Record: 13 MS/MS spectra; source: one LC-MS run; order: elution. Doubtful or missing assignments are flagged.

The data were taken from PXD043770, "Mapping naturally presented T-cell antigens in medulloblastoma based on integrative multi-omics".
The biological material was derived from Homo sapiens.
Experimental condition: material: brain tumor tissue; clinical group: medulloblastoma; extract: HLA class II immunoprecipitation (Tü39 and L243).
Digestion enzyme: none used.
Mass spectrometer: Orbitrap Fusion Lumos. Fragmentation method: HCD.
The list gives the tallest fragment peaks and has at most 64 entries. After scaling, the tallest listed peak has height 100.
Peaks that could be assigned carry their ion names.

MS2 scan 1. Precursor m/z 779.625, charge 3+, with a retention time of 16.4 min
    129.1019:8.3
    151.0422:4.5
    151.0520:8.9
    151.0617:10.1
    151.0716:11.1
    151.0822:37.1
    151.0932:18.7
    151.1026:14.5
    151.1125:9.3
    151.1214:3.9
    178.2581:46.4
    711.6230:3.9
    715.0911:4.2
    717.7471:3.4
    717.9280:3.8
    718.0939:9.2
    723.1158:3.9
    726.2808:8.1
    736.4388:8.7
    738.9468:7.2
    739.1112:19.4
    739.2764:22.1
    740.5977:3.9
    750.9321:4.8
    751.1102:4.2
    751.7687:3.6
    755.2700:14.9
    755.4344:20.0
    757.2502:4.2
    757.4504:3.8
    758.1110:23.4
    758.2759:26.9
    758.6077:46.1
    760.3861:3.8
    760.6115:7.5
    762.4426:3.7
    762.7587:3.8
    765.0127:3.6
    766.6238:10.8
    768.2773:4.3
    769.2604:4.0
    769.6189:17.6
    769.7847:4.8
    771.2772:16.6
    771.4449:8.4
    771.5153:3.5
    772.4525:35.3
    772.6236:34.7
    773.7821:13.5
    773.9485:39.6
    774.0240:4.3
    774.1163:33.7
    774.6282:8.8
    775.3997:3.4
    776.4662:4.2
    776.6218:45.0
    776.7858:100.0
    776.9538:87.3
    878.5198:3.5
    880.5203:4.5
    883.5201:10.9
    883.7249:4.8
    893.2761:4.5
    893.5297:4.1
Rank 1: unassigned

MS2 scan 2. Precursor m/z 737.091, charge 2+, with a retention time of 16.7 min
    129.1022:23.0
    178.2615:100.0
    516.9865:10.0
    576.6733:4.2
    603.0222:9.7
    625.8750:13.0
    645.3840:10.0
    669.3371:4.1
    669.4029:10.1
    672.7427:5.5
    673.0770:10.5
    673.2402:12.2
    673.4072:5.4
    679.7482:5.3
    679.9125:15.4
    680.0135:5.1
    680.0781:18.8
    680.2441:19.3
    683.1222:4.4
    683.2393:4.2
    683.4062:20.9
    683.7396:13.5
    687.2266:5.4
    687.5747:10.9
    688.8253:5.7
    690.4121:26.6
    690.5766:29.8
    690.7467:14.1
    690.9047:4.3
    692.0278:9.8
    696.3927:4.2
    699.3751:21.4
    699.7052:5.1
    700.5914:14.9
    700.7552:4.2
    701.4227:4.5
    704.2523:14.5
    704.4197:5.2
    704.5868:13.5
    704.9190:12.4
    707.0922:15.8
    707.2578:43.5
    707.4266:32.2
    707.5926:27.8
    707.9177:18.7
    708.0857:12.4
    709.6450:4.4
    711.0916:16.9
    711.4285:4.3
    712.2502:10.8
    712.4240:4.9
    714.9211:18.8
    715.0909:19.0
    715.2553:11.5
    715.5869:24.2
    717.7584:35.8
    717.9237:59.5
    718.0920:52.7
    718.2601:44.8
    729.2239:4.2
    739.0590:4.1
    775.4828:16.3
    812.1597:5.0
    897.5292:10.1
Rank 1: no peptide assigned

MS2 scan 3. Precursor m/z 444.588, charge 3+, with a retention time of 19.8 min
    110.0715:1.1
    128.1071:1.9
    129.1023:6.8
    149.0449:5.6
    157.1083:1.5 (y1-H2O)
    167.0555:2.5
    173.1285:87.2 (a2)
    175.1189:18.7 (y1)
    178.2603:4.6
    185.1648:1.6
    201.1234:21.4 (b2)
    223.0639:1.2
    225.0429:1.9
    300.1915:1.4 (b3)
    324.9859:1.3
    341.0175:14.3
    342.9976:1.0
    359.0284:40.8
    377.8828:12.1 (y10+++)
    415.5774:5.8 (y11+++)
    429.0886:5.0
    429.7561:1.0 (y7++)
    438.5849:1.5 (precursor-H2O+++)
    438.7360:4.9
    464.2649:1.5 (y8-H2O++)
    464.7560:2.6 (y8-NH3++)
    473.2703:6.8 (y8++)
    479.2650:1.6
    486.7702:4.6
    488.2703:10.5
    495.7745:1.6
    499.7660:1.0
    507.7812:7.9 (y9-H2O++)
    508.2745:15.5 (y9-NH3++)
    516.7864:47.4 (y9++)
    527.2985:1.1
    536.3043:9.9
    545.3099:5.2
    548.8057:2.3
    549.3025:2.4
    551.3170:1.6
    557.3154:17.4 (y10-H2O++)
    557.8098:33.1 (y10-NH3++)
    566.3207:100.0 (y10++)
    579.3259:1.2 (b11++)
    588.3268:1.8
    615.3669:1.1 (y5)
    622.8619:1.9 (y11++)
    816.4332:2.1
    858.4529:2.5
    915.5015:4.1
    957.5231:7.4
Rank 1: SIVSSSRGQVRR
P(correct): 0.98
PTMs: none
Protein: Complement C1q subcomponent subunit A (C1QA, P02745)
Protein positions: 174-185
Order not fixed by the main ion series: S6-R7, G8-R11

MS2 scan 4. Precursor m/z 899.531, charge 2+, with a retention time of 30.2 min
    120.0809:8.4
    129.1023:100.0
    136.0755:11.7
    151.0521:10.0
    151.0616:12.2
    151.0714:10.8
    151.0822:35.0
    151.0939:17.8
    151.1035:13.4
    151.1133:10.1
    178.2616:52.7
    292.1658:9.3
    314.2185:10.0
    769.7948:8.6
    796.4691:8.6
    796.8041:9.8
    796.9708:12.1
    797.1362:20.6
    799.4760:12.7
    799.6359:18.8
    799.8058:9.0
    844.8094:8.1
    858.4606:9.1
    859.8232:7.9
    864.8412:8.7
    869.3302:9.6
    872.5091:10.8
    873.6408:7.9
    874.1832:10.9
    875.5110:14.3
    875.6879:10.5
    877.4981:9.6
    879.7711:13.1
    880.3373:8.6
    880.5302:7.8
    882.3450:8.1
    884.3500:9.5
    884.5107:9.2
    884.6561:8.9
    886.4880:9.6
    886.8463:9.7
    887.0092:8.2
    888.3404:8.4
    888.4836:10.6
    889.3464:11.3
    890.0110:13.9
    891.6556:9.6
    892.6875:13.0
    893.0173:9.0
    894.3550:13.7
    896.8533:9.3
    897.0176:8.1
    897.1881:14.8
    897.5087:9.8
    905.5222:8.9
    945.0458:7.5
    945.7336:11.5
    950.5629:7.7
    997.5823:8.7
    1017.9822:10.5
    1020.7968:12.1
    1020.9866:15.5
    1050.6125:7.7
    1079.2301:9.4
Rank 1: no confident match

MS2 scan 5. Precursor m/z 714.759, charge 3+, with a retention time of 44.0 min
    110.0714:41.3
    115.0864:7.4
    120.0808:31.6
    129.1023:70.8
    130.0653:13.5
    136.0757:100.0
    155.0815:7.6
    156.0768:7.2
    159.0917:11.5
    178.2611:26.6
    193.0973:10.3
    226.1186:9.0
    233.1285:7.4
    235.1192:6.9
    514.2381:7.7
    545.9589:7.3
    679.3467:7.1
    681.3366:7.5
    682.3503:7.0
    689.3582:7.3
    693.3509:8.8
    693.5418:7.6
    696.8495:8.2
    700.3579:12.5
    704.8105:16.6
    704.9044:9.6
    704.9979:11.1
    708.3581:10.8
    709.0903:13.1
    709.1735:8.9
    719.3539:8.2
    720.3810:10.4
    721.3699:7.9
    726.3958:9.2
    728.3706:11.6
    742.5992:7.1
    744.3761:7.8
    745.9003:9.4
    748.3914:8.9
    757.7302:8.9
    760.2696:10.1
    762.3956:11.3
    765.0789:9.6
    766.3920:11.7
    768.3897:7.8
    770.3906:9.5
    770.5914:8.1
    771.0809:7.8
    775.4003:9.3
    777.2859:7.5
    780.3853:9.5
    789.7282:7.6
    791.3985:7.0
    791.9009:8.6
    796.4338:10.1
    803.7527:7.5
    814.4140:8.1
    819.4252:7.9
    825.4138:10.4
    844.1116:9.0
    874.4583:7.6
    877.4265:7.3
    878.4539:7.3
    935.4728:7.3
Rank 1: unknown

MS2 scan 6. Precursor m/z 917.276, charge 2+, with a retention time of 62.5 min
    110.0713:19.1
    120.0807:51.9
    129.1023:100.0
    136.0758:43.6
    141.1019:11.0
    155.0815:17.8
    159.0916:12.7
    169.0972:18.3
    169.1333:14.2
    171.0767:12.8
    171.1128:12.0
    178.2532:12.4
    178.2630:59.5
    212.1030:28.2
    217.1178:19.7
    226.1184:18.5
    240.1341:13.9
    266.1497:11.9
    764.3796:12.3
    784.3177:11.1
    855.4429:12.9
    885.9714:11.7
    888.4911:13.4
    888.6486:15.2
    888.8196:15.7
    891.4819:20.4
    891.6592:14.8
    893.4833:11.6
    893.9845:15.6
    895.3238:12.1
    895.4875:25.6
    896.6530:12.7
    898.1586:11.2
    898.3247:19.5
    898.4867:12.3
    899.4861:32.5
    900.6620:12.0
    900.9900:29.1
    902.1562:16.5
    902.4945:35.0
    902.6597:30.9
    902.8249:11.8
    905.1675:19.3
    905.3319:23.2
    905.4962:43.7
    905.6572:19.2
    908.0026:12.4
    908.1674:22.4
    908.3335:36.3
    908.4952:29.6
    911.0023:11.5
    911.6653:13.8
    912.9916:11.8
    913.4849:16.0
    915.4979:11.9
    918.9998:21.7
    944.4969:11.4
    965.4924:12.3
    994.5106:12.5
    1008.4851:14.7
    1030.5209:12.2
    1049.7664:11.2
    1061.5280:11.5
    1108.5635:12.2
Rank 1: not identified

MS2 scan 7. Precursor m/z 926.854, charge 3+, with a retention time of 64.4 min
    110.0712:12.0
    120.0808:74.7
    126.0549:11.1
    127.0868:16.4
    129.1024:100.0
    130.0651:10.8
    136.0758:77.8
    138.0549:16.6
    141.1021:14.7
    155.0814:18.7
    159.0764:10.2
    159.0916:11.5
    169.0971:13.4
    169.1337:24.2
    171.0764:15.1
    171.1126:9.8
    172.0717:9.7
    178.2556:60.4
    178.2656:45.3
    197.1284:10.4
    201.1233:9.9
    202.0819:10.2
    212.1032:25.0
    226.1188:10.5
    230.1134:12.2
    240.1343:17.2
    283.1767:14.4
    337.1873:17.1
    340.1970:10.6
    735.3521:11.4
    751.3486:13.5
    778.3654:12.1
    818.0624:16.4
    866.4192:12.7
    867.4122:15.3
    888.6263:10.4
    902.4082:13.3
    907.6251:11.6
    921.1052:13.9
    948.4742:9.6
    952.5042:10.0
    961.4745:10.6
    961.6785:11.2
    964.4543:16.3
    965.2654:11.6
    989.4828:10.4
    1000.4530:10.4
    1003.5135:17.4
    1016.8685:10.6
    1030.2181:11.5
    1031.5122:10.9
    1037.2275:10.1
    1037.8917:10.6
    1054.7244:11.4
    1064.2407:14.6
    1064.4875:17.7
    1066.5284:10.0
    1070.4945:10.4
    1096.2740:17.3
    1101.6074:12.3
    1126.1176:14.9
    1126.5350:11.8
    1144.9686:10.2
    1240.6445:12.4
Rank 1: unidentified

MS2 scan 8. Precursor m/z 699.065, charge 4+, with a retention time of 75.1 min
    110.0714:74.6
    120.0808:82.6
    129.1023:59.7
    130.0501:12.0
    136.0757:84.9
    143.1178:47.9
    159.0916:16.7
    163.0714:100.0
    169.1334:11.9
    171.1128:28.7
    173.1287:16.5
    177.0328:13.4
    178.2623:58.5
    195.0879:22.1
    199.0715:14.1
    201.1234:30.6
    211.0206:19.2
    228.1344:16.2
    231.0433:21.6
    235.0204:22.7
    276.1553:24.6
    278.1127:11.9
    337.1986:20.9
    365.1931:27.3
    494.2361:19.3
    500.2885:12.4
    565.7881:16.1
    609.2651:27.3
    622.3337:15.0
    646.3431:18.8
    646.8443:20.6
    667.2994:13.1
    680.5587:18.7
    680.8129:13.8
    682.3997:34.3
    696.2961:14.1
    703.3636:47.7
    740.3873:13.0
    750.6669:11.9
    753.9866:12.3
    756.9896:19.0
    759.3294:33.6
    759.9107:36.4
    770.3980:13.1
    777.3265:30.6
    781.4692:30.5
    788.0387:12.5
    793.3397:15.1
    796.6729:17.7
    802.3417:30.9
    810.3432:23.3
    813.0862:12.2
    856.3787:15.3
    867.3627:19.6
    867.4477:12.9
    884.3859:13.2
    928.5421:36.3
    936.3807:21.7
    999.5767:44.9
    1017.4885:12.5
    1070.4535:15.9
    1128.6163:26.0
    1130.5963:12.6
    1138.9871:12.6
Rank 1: not identified

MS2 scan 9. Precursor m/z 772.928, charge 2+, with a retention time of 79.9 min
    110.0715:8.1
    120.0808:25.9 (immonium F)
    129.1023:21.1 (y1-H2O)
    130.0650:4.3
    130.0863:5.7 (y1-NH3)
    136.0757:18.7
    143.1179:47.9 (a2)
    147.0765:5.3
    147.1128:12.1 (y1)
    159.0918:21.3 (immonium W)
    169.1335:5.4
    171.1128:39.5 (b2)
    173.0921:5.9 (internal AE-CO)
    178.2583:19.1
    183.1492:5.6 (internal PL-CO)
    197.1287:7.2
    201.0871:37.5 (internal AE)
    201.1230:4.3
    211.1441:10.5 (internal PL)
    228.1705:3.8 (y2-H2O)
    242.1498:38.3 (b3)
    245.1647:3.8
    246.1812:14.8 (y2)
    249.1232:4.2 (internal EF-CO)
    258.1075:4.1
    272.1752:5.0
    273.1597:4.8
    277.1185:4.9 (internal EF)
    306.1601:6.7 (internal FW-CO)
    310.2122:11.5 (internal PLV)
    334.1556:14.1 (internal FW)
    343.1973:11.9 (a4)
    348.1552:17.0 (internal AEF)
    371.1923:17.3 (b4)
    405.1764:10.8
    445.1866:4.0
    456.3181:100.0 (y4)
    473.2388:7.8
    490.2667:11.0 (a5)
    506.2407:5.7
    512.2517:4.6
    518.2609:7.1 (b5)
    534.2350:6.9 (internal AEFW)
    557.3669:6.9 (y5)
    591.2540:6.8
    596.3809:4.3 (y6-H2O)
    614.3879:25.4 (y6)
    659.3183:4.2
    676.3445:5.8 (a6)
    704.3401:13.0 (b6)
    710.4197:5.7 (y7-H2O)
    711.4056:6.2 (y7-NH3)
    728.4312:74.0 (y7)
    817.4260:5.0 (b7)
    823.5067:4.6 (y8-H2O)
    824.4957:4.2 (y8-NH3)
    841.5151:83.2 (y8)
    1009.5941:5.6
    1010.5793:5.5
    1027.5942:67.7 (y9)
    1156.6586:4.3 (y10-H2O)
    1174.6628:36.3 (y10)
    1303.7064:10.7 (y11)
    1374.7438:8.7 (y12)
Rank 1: GIAEFWINGTPLVK
P(correct): 0.99
PTMs: none
Protein: Serum amyloid P-component (APCS, P02743)
Protein positions: 122-135
Order not fixed by the main ion series: G1-I2, P11-L12

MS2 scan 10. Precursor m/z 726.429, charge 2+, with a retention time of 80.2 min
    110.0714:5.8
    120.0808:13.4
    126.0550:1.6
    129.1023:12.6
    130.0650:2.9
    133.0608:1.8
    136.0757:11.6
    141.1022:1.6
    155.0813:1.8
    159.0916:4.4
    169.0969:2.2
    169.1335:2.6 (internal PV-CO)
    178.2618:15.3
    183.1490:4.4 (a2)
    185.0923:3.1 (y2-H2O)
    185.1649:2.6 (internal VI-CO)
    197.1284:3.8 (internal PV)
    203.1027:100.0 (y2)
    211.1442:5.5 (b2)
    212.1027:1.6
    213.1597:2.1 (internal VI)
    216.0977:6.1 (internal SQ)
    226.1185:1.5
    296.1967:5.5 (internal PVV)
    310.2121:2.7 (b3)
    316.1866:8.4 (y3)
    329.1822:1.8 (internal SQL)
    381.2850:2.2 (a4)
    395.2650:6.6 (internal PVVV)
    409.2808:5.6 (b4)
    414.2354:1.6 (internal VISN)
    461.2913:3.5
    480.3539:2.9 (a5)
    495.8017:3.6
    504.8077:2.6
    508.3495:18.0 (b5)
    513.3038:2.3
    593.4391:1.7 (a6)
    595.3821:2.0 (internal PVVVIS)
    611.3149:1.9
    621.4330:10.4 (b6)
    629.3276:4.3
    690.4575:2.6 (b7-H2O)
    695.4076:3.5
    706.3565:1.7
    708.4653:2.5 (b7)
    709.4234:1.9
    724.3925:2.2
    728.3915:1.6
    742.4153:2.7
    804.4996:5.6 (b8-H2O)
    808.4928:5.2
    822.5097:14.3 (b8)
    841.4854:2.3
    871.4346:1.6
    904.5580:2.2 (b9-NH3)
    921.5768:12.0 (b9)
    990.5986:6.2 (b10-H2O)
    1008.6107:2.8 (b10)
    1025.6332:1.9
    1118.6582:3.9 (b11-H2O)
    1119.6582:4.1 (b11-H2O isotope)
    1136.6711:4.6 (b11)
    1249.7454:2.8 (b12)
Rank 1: LPVVVISNVSQLPS
P(correct): 0.99
PTMs: none
Protein: Signal transducer and activator of transcription 1-alpha/beta (STAT1, P42224)
Protein positions: 453-466
Order not fixed by the main ion series: L1-P2, P13-S14

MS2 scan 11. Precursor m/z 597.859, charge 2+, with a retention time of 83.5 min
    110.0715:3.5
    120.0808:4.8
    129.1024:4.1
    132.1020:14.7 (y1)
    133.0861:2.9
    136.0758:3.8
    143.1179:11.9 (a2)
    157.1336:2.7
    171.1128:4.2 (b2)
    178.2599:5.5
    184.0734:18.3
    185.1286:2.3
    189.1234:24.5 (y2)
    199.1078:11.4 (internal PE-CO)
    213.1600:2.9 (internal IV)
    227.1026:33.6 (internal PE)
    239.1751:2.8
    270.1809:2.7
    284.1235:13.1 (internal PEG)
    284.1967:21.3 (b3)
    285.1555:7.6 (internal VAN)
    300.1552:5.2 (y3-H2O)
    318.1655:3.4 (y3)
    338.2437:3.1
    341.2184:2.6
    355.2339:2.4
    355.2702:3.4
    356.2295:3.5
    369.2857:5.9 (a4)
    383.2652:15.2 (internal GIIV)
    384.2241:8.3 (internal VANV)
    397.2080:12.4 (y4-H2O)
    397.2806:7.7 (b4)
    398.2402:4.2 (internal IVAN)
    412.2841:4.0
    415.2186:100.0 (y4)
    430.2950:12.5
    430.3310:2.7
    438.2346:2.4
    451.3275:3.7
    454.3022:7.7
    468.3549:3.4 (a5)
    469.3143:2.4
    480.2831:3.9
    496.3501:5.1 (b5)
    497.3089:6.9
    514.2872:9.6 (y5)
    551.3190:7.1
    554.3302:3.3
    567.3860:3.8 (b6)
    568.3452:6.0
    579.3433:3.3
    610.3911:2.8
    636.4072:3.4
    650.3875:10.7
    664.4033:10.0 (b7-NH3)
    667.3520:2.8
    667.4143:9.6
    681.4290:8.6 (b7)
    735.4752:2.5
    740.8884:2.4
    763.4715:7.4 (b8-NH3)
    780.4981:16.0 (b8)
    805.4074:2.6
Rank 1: IGIIVANVPEGL
P(correct): 0.99
PTMs: none
Order not fixed by the main ion series: I1-G2

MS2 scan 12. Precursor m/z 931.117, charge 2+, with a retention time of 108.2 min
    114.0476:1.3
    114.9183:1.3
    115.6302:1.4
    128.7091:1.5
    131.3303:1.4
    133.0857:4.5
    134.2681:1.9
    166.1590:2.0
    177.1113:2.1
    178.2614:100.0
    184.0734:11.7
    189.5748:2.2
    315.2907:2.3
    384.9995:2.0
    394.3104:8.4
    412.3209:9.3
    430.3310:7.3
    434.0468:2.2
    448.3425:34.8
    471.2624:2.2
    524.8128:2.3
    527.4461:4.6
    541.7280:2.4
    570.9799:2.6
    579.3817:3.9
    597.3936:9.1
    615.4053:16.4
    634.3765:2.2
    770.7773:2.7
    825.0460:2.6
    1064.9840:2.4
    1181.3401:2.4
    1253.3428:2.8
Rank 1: none found

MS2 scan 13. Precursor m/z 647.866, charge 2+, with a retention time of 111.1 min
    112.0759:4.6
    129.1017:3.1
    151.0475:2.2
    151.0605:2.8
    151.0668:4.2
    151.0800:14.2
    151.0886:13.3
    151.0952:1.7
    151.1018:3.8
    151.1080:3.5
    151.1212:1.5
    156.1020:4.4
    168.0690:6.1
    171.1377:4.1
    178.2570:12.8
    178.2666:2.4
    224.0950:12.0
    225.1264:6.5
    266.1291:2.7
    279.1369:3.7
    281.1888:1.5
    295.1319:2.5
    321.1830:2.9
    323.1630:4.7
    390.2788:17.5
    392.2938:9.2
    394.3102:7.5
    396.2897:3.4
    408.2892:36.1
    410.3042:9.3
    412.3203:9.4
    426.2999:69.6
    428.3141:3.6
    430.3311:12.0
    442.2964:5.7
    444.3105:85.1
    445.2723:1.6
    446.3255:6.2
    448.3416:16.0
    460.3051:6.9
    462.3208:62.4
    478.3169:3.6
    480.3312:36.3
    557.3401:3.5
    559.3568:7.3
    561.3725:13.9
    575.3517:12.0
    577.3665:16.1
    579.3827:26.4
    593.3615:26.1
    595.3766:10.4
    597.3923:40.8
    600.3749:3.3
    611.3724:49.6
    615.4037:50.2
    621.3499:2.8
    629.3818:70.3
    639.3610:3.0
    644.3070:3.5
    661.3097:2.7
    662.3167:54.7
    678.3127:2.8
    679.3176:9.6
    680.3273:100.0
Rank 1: no peptide assigned